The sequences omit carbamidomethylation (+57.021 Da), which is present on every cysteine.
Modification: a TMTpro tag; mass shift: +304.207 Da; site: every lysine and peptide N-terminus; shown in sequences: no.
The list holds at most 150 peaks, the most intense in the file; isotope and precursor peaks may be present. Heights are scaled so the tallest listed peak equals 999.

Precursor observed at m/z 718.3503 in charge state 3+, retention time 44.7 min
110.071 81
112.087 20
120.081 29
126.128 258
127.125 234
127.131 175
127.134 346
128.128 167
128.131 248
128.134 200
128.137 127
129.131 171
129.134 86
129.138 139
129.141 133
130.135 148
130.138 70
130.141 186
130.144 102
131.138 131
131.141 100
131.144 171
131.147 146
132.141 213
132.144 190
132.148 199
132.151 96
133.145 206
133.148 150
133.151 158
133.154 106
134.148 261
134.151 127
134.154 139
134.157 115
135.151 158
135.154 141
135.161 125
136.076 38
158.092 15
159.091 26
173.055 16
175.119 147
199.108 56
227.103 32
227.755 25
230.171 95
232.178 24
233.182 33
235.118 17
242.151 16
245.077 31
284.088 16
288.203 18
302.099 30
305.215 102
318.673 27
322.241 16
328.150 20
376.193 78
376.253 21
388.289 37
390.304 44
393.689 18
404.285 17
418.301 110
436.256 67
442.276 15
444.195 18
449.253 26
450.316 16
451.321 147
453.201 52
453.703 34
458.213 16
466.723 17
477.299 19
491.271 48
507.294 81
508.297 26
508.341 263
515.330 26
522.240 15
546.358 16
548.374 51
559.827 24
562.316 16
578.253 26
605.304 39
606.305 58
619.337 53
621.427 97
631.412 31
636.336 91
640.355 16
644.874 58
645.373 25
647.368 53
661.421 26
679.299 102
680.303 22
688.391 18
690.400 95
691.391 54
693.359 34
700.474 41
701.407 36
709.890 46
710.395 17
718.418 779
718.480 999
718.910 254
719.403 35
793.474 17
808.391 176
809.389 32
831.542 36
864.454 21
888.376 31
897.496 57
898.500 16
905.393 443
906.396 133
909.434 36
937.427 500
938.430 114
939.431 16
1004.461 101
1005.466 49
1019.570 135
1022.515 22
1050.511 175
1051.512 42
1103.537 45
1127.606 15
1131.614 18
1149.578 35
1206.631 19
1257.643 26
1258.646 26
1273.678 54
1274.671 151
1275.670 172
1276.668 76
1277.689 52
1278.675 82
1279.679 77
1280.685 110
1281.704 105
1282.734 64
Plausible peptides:
  MAEGDELVVPETSDNSR | 0.99
Molecular formula: C82[13C]7H146N22[15N]2O35S | Calculated monoisotopic mass: 2152.0279 Da | Precursor mass error: +0.6 ppm | Bond coverage: 13 of 16 | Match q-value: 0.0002 | Source protein: Serine/threonine-protein kinase MRCK alpha (CDC42BPA, Q5VT25) | Protein positions: 1515-1531
Annotation:
| m/z | ion |
|---|---|
| 937.427 | b6 |
| 905.393 | y8 |
| 127.134 | tag reporter |
| 134.148 | tag reporter |
| 126.128 | tag reporter |
| 128.131 | tag reporter |
| 127.125 | tag reporter |
| 132.141 | tag reporter |
| 133.145 | tag reporter |
| 128.134 | tag reporter |
| 132.148 | tag reporter |
| 132.144 | tag reporter |
| 130.141 | tag reporter |
| 808.391 | b5 |
| 127.131 | tag reporter |
| 1050.511 | b7 |
| 129.131 | tag reporter |
| 131.144 | tag reporter |
| 128.128 | tag reporter |
| 133.151 | tag reporter |
| 135.151 | tag reporter |
| 133.148 | tag reporter |
| 130.135 | tag reporter |
| 175.119 | y1 |
| 131.147 | tag reporter |
| 135.154 | tag reporter |
| 129.138 | tag reporter |
| 134.154 | tag reporter |
| 906.396 | y8 M+1 |
| 129.141 | tag reporter |
| 131.138 | tag reporter |
| 128.137 | tag reporter |
| 134.151 | tag reporter |
| 135.161 | tag reporter |
| 134.157 | tag reporter |
| 938.430 | b6 M+1 |
| 133.154 | tag reporter |
| 130.144 | tag reporter |
| 305.215 | whole tag |
| 679.299 | y6 |
| 1004.461 | y9 |
| 131.141 | tag reporter |
| 132.151 | tag reporter |
| 636.336 | b3 |
| 129.134 | tag reporter |
| 507.294 | b2 |
| 376.193 | y3 |
| 130.138 | tag reporter |
| 436.256 | b1 |
| 453.201 | y8 2+ |
| 1005.466 | y9 M+1 |
| 1103.537 | y10 |
| 1051.512 | b7 M+1 |
| 909.434 | a6 |
| 1149.578 | b8 |
| 693.359 | b4 |
| 453.703 | y8 2+ M+1 |
| 809.389 | b5 M+1 |
| 888.376 | y8-NH3 |
| 302.099 | int(EGD) |
| 578.253 | y5 |
| 508.297 | b2 M+1 |
| 1022.515 | a7 |
| 680.303 | y6 M+1 |
| 328.150 | int(PET) |
| 112.087 | imm R-NH3 |
| 444.195 | y8-H2O 2+ |
| 284.088 | int(EGD-H2O) |
| 939.431 | b6 M+2 |
| 158.092 | y1-NH3 |

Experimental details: Biological source: Homo sapiens. Conditions of this sample: material: cells. The proteins were cleaved with trypsin. For these spectra the fragmentation method was HCD.